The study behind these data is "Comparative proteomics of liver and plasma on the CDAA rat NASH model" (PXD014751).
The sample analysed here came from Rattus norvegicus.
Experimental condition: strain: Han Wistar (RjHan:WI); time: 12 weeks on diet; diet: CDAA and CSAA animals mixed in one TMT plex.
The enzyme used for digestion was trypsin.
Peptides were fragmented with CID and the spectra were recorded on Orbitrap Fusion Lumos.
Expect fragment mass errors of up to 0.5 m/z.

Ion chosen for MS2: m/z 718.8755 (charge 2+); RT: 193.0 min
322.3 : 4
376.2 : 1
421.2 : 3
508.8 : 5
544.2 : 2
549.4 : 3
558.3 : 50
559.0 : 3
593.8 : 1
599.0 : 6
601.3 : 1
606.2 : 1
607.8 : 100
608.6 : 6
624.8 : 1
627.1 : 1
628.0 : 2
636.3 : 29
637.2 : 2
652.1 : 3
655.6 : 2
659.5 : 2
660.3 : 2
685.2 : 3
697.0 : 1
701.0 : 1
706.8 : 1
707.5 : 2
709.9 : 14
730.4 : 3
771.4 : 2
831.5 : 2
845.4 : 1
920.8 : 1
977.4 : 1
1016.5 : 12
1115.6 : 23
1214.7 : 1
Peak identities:
y3 322.3
y4 421.2
y5 549.4
y7 707.5
prec-H2O++ 709.9
b4 730.4
b5 831.5
b7 1016.5
b8 1115.6
b9 1214.7
Proposed peptides: {"[+229.1629]-LEEETGQVVGF": 0.99}
Modified residues: a TMT 6/10/11-plex tag on the N-terminus
Theoretical neutral mass: 1435.7398 Da
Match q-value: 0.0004
From protein: Dimethylglycine dehydrogenase, mitochondrial (Dmgdh, Q63342)
Organism: Rattus norvegicus
Precursor neutral mass: 1435.736 Da
Termini: one end was not made by the enzyme